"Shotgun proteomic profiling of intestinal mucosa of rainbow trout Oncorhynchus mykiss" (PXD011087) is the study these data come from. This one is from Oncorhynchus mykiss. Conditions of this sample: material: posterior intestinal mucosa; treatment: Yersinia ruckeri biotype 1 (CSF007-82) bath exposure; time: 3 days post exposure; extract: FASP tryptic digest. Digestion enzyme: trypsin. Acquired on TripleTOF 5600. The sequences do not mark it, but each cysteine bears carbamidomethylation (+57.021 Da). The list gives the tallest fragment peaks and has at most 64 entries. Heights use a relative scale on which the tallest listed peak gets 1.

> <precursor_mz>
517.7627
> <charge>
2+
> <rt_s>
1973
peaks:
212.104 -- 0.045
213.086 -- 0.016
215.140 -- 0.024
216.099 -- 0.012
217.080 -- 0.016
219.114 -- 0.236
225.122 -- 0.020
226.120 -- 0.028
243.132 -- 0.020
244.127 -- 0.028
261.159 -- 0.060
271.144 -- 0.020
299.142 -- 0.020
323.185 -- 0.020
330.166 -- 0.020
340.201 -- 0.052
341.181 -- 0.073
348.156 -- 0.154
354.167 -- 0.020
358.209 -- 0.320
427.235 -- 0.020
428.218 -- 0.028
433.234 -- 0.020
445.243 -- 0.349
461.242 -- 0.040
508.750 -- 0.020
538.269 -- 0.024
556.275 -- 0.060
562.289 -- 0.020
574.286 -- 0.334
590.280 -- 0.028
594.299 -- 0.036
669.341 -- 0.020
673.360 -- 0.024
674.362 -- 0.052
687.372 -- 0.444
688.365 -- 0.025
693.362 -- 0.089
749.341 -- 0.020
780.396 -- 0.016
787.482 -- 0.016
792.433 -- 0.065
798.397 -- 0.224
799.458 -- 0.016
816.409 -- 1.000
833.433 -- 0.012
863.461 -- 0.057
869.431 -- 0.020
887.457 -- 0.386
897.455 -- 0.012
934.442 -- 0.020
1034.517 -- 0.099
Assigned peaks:
  816.41 y7
  687.37 y6
  887.46 y8
  445.24 y4
  574.29 y5
  358.21 y3
  219.11 b2
  798.40 y7-H2O
  348.16 b3
  1034.52 p
  341.18 y3-NH3
  261.16 y2
  556.28 y5-H2O
  340.20 y3-H2O
  212.10 PN internal
  461.24 b4
  244.13 y2-NH3
  590.28 b5
  428.22 y4-NH3
  330.17 LES internal
  562.29 a5
  508.75 p-H2O++
  869.43 y8-H2O
  427.24 y4-H2O
Likeliest peptide: FAELESPNK
Chance of being right: 99%
Other possibilities: -
Modified residues: none
Monoisotopic mass: 1033.5080 Da
Mass error: +2.7 ppm
Intensity explained: 85%
Bond coverage: 7 of 8
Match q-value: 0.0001
Neutral mass: 1033.511 Da
Order not shown by the fragments: N8-K9